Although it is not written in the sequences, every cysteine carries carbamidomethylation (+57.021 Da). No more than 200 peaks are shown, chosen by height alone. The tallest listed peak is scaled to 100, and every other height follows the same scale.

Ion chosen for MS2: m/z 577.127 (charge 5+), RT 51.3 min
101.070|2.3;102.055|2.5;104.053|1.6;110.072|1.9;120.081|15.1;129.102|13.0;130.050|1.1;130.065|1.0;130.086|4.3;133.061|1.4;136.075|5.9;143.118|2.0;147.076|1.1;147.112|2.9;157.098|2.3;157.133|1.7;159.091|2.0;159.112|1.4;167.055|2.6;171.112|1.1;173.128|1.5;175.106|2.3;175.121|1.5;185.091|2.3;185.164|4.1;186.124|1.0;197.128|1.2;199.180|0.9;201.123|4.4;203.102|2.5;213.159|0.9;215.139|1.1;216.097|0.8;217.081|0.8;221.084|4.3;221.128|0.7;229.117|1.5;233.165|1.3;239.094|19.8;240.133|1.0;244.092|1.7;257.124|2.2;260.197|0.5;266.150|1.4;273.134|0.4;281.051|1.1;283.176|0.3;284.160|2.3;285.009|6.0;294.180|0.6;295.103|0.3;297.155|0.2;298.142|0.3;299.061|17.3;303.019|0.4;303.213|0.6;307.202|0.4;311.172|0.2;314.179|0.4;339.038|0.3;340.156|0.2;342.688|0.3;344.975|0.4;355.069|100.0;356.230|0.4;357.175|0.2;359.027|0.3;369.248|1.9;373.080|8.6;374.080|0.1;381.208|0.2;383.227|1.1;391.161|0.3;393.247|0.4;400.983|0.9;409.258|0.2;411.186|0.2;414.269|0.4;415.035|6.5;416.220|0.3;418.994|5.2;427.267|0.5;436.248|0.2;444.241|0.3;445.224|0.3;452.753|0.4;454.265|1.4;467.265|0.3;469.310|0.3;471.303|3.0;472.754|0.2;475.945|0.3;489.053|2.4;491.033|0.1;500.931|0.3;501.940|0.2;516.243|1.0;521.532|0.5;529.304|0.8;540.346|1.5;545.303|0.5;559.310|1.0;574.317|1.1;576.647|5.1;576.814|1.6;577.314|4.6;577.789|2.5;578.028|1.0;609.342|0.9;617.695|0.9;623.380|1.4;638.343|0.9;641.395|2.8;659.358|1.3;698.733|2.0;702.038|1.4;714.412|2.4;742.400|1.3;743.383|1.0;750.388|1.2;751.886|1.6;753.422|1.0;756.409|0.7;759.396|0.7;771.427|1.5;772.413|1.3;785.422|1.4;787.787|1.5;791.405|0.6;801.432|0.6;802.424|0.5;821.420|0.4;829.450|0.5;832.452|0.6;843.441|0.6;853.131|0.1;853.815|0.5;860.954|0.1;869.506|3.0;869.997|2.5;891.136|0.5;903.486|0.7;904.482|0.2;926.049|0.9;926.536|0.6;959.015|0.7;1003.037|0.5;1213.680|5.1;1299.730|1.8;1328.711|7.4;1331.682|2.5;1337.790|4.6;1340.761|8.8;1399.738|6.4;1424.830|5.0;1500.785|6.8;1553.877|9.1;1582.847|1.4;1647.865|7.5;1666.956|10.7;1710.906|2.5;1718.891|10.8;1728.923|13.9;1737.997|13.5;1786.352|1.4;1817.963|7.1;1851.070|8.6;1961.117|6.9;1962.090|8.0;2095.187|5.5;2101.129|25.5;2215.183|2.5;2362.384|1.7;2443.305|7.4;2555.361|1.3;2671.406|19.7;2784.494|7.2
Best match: AGGKILTFDQLALESPKGRGTVLLSGPR
Confidence: fairly high, 90%
Calculated monoisotopic mass: 2880.6185 Da
Share of listed intensity explained: 18%
Backbone bonds with an ion: 15 of 27
From protein: Large ribosomal subunit protein eL18 (Rpl18, P35980)
Observed mass: 2880.599 Da
Order not shown by the fragments: A1-K4, P16-L23, S25-P27
Peak annotations:
| m/z | ion |
|---|---|
| 101.07 | a2 |
| 102.06 | immonium E |
| 120.08 | immonium F |
| 175.12 | y1 |
| 297.16 | b4-NH3 |
| 314.18 | b4 |
| 409.26 | b5-H2O |
| 416.22 | y4 |
| 427.27 | b5 |
| 529.30 | y5 |
| 540.35 | b6 |
| 617.70 | y18(3+) |
| 623.38 | b7-H2O |
| 641.40 | b7 |
| 698.73 | y20(3+) |
| 771.43 | b8-NH3 |
| 869.51 | y17(2+) |
| 903.49 | b9 |
| 904.48 | b9 isotope |
| 926.05 | y18(2+) |
| 1337.79 | y13 |
| 1424.83 | y14 |
| 1553.88 | y15 |
| 1666.96 | y16 |
| 1738.00 | y17 |
| 1851.07 | y18 |
| 1961.12 | y19-H2O |
| 1962.09 | y19-NH3 |

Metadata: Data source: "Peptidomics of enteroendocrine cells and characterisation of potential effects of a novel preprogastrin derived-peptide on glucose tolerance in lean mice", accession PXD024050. Species of origin: Mus musculus. FACS-sorted cells or tissue homogenised in 6 M guanidine HCl, 80% acetonitrile precipitation, HLB µElution SPE, reduction and alkylation; nano-flow LC-MS/MS on Q Exactive Plus, data-dependent acquisition, PEAKS identification. Protein digestion was performed with trypsin.